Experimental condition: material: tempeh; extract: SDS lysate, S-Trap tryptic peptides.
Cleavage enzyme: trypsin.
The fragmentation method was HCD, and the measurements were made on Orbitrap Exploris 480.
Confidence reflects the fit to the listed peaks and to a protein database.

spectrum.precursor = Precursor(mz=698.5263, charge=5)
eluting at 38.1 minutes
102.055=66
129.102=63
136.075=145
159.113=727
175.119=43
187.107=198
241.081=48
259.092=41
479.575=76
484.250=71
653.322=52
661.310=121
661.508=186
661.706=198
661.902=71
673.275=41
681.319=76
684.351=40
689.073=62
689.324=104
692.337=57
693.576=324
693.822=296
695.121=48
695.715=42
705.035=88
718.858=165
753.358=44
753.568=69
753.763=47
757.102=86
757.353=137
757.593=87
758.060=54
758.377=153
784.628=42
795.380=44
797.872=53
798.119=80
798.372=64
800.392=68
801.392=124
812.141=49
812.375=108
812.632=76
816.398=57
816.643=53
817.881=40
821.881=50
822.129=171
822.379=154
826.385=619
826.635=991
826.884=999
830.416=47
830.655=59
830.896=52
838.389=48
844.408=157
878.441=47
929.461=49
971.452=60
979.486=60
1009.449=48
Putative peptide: SVGGYNDDTNKQHDTTGVYPEKDTGRHHFGR
Reliability: 90%
Elemental formula: C147H218N48O52 | Theoretical neutral mass: 3487.5890 Da | Intensity explained: 21% | Measured neutral mass: 3487.595 Da | Residues the ladder does not order: S1-V2, G3-D14, G17-V18, P20-D23, T24-R26, H27-G30
Fragment matches: 175.119: y_1 | 653.322: y_5 | 484.250: y_8^2+ | 718.858: y_12^2+ | 479.575: y_12^3+ | 800.392: y_13^2+ | 878.441: y_15^2+ | 979.486: y_17^2+ | 187.107: b_2 | 159.113: a_2 | 695.121: p-NH3^5+ | 102.055: imm(E) | 136.075: imm(Y)